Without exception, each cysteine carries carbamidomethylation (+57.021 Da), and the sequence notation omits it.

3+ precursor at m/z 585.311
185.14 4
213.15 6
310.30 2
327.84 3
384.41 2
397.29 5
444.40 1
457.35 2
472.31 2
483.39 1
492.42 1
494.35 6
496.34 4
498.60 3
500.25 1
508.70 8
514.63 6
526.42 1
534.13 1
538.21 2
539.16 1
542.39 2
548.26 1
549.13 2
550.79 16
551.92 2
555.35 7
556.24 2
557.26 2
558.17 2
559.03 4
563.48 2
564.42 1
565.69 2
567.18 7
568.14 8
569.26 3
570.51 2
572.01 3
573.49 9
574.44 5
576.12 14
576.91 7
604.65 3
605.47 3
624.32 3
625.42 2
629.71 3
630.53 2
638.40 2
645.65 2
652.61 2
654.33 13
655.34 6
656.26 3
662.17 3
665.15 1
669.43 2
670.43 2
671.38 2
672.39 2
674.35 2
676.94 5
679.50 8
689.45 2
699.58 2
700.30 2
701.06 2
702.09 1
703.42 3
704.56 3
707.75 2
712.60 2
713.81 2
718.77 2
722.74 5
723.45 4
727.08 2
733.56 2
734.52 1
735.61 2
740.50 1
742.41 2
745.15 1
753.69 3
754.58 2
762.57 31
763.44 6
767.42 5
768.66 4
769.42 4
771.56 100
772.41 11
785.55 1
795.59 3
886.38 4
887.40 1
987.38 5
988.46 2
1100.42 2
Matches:
* LVPNMVLTDFQVSYK: confident
Mods: none
Formula: C81H128N18O23S
Monoisotopic mass: 1752.9120 Da
Matched intensity: 48%
Bonds covered: 8 of 14
Precursor neutral mass: 1752.911 Da
Residues the ladder does not order: L1-V2, P3-M5, D9-F10, S13-K15
Annotation:
mz,ion
771.56,y13(2+) or y6
762.57,y13-H2O(2+)
550.79,y9(2+)
654.33,b6
555.35,b5
213.15,b2
494.35,y8(2+)
655.34,b6 M+1
397.29,y3
987.38,y8
767.42,b7
496.34,y4
886.38,y7
185.14,a2
624.32,y5
1100.42,y9
556.24,b5 M+1
988.46,y8 M+1
887.40,y7 M+1

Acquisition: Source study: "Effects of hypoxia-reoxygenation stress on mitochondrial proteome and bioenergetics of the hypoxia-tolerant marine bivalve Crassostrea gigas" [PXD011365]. This sample is of Magallana gigas origin. Sample details: material: gill mitochondria; extract: phosphoprotein-enriched mitochondrial proteins. Proteolytic enzyme: trypsin. Fragment tolerance: 0.5 m/z.